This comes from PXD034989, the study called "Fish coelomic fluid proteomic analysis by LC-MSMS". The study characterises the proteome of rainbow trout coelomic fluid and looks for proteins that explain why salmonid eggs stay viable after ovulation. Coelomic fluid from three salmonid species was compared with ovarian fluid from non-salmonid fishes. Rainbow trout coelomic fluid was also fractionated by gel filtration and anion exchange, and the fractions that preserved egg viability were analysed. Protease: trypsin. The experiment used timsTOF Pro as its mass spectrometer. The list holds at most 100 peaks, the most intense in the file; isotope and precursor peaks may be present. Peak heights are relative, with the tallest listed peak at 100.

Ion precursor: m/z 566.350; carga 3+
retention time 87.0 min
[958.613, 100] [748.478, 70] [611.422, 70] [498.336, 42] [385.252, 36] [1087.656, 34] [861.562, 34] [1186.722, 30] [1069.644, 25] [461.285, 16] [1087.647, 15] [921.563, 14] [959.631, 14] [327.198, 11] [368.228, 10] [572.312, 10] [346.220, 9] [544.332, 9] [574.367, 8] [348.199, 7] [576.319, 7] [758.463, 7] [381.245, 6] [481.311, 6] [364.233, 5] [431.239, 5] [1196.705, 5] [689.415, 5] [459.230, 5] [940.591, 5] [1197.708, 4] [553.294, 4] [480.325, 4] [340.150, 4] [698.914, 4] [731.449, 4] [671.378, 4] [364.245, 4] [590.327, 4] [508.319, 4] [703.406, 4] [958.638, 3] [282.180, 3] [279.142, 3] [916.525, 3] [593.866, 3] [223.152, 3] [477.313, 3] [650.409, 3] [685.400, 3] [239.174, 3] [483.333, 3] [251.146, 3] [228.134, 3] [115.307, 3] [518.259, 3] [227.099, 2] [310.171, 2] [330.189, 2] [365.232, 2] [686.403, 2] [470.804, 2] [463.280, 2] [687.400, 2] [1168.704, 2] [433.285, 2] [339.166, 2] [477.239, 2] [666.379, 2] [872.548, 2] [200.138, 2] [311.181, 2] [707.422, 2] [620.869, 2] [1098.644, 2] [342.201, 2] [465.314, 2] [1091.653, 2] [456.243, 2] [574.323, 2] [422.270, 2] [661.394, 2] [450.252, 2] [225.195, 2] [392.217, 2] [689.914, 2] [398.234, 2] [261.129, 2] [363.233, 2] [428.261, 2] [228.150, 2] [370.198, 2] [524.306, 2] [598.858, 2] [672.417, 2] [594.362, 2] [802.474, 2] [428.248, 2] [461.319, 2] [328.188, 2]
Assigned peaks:
200.138	int NL-CO
227.099	int EP
228.134	int NL
327.198	int LVN
342.201	int LVE
348.199	int PLH
364.233	int LHI
368.228	y3-NH3
385.252	y3
398.234	b4
456.243	int NLVE
461.285	int PLHI
477.239	int EPLH
477.313	int LHII
480.325	y4-H2O
481.311	y4-NH3
498.336	y4
544.332	y9²⁺
574.367	int PLHII
593.866	y10²⁺
594.362	y10²⁺ isotope
611.422	y5
650.409	y11²⁺
698.914	y12-NH3²⁺
707.422	y12²⁺
731.449	y6-NH3
748.478	y6
861.562	y7
958.613	y8
1069.644	y9-H2O
1087.656	y9
1168.704	y10-H2O
1186.722	y10
Suggested sequence: ALVNLVEPLHIIPLR (very strong)
Modified residues: none; Molecular formula: C80H137N21O19; Calculated monoisotopic mass: 1696.0400 Da; Share of listed intensity explained: 70%; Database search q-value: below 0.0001; Observed mass: 1696.028 Da